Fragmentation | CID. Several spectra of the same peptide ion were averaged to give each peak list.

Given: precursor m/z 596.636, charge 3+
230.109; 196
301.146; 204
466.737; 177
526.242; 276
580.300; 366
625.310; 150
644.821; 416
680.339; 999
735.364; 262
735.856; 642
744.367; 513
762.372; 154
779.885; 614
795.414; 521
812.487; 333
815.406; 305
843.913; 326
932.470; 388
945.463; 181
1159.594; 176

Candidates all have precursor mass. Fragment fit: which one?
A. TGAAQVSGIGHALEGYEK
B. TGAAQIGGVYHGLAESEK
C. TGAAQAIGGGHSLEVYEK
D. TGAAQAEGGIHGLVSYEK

Option D, TGAAQAEGGIHGLVSYEK. Matched b and y ions: 7 for A, 7 for B, 8 for C and 15 for D.

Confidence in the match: secure, 99%
Annotation:
680.339 y13^2
735.856 y14-17^2
779.885 y15^2
795.414 y7
744.367 y14^2
644.821 y12^2
932.470 y8
580.300 y11^2
843.913 y17^2
815.406 y16^2
526.242 y4
735.364 y14-18^2
301.146 b4
230.109 b3
466.737 y8^2
1159.594 y11
625.310 y5